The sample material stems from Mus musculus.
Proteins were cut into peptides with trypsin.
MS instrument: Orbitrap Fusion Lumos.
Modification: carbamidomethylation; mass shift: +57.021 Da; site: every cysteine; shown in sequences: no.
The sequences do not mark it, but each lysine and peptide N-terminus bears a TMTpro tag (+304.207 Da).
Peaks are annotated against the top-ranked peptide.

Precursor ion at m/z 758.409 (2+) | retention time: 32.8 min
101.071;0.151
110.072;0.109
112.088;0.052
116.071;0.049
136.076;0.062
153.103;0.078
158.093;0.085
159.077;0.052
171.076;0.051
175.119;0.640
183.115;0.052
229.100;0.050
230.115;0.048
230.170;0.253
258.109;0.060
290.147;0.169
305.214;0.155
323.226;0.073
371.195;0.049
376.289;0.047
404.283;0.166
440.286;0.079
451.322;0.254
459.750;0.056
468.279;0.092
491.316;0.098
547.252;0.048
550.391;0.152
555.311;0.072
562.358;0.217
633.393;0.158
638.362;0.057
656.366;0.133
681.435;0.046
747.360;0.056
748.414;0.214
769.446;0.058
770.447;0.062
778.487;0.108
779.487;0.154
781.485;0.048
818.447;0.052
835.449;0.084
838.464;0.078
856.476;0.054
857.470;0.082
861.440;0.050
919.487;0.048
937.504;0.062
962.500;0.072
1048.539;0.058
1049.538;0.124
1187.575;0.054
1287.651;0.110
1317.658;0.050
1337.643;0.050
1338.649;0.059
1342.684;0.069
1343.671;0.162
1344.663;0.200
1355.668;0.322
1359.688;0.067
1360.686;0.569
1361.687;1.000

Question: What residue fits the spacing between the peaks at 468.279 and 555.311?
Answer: The step is 87.032; serine (S) has residue mass 87.032 and matches it.

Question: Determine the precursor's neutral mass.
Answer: By the relation M = (m/z − 1.00728) × 2, M is 1514.803 Da.

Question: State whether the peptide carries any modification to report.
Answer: No, none to report.

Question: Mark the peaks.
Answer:
ion	m/z
imm(Q)	101.07
imm(R-NH3)	112.09
imm(Y)	136.08
y1-NH3	158.09
y1	175.12
y2	290.15
intact tag	305.21
internal LQE	371.20
a1	440.29
b1	468.28
y4	547.25
b2	555.31
b3	656.37
y6	747.36
b4	769.45
b5-H2O	838.46
b5	856.48
y9	1048.54

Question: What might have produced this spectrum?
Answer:
1) YSTISLQEDR [99%]
Looks chimeric with: VSAADSTQVDGGTPMVK (3+), giving y1 451.32, b2 491.32, y2 550.39, b3 562.36, b4 633.39, y3 681.44, y4 778.49, b6 835.45